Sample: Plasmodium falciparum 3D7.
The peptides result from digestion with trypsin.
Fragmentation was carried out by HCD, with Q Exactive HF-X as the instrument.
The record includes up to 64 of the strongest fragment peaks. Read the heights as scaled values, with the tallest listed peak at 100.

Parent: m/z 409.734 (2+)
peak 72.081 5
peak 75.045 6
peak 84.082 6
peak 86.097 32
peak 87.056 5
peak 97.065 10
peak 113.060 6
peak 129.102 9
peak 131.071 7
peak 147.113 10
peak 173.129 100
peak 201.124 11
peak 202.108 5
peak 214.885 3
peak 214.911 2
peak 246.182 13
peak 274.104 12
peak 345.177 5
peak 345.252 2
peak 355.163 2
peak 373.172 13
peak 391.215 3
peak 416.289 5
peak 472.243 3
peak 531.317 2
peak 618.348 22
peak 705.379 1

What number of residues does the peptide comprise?
8 residues long.

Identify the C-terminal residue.
The residue is lysine (K).

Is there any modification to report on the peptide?
Modifications to report: none.

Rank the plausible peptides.
SLSDAVVK (99%)

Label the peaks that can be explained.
[(72.081, "immonium V"), (84.082, "immonium K-17"), (86.097, "immonium L/I"), (129.102, "y1-18"), (147.113, "y1"), (173.129, "a2"), (201.124, "b2"), (246.182, "y2"), (274.104, "int. SDA"), (345.252, "y3"), (373.172, "int. SDAV"), (416.289, "y4"), (531.317, "y5"), (618.348, "y6")]